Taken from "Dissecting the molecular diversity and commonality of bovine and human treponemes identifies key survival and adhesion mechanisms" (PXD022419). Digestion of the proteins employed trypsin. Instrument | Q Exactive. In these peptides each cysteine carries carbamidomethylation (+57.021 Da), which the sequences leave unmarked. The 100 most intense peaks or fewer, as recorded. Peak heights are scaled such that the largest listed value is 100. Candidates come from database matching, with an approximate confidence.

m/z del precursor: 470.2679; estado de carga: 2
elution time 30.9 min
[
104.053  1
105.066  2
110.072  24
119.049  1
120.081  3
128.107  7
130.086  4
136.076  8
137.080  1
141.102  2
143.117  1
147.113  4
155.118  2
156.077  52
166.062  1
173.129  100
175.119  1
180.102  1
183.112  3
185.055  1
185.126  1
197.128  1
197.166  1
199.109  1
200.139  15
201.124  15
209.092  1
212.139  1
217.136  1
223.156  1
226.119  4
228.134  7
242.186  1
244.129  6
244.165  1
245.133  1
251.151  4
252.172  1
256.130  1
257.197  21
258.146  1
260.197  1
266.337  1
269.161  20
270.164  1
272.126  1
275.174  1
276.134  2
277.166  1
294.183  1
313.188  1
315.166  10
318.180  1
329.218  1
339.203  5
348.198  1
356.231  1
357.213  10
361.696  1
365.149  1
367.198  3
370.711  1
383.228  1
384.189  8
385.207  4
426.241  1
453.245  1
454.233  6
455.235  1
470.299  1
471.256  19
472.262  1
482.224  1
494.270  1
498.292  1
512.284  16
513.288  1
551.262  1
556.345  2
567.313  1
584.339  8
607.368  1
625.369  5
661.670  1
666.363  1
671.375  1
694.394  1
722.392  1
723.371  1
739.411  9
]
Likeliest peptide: SINIKDIH (very strong, 99%)
Formula: C41H70N12O13 | Calculated mass: 938.5185 Da | Precursor error: +2.9 ppm | Bonds covered: 6 of 7 | From protein: 5'-nucleotidase, C-terminal domain protein (Modular protein) (FUT82_02800, A0A0B7GW18) | Protein positions: 622-629 | Precursor neutral mass: 938.521 Da
Assigned peaks: 110.072: imm. H; 156.077: y1; 173.129: a2; 183.112: b2-H2O; 200.139: IN-CO internal; 201.124: b2; 228.134: IN internal; 242.186: IK internal; 244.129: KD internal; 245.133: KD internal isotope; 251.151: y2-H2O; 269.161: y2; 270.164: y2 isotope; 313.188: y5++; 315.166: b3; 356.231: NIK internal; 357.213: IKD internal; 361.696: y6-NH3++; 384.189: y3; 470.299: IKDI internal; 471.256: NIKD internal; 472.262: NIKD internal isotope; 494.270: y4-H2O; 512.284: y4; 513.288: y4 isotope; 556.345: b5; 625.369: y5; 671.375: b6; 722.392: y6-NH3; 739.411: y6